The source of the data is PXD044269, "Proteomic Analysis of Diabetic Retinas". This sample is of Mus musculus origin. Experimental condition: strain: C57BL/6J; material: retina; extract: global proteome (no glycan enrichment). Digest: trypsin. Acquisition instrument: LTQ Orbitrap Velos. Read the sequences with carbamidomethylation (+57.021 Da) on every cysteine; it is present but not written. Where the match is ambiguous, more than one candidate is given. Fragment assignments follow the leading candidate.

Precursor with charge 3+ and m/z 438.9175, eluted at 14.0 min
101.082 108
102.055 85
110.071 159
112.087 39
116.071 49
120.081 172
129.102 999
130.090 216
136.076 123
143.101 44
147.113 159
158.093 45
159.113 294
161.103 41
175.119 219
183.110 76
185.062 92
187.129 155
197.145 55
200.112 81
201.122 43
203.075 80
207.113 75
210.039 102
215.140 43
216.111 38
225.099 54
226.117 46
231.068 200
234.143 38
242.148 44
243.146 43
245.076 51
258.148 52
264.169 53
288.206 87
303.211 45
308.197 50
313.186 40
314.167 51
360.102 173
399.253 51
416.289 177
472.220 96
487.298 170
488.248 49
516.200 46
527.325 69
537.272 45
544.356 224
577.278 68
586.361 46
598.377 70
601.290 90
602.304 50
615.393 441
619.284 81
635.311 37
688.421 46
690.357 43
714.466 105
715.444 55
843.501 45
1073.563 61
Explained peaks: immonium E = 102.055 | immonium R-NH3 = 112.087 | y1-H2O+ = 129.102 | y1+ = 147.113 | y4-NH3++ = 264.169 | y2+ = 303.211 | y5++ = 308.197 | int(AQL) = 313.186 | int(DDE) = 360.102 | y4-NH3+ = 527.325 | y4+ = 544.356 | y5-NH3+ = 598.377 | b5+ = 601.290 | y5+ = 615.393 | y6+ = 714.466 | y7+ = 843.501 | y9+ = 1073.563
Likeliest peptide: LKDDEVAQLRK
Estimated confidence: firm
Other candidates: n/a
Precursor error: +0.3 ppm
Organism: Mus musculus